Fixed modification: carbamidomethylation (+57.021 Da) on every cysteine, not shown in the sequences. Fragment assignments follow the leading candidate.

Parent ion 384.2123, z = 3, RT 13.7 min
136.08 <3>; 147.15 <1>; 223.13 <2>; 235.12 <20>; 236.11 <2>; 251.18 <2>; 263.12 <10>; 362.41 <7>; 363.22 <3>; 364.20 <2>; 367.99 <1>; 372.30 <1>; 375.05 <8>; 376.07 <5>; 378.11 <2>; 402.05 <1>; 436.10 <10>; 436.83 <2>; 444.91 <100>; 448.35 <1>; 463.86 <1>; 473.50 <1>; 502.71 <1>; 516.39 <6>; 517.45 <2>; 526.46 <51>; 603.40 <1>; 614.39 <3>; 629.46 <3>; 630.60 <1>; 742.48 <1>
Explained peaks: 136.08 is imm Y, 235.12 is a2, 263.12 is b2, 444.91 is y8++, 526.46 is y9++
Candidate: VYQGRVVSDK [high]
Molecular formula: C50H83N15O16; Calculated monoisotopic mass: 1149.6142 Da; Error: +0.7 ppm; Matched intensity: 73%; Backbone bonds with an ion: 2 of 9; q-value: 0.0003; Source protein: Small ribosomal subunit protein uS17 (rpsQ, P12874); Location: 9-18; Species: Bacillus subtilis; Measured neutral mass: 1149.615 Da; Order taken from the database: Q3-K10

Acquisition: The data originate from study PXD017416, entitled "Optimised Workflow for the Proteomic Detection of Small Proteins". The biological material was derived from Bacillus subtilis subsp. subtilis str. 168. Experimental condition: strain: 168 trp+; material: cells; extract: Lys-C digest; method: LTQ Orbitrap Elite, CID. Fragmented by CID. Fragment tolerance: 0.5 m/z.